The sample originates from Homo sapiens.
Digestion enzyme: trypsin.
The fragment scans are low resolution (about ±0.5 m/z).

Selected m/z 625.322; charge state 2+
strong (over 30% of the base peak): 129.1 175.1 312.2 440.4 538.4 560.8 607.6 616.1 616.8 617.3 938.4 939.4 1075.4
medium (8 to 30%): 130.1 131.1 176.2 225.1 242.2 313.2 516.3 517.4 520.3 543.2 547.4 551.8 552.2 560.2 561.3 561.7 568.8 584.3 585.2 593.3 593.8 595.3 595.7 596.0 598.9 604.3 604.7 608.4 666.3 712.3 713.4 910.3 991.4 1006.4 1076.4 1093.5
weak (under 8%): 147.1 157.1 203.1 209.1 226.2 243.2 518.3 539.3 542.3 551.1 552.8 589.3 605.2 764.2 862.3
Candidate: LQEGRQPEHR
Reliability: secure, 99%
Molecular formula: C51H84N20O17; Calculated mass: 1248.6323 Da; Intensity explained: 46%; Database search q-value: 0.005; Protein: Periplakin (PPL, O60437); Species: Homo sapiens
Labelled peaks:
157.1 → y1-H2O
175.1 → y1
225.1 → b2-NH3
242.2 → b2
312.2 → y2
440.4 → y7++
520.3 → y4-H2O
538.4 → y4 or b9++
568.8 → y9++
584.3 → b5
616.1 → parent-H2O++
666.3 → y5
712.3 → b6
862.3 → y7-NH3
938.4 → b8
939.4 → b8 iso1
1075.4 → b9
1076.4 → b9 iso1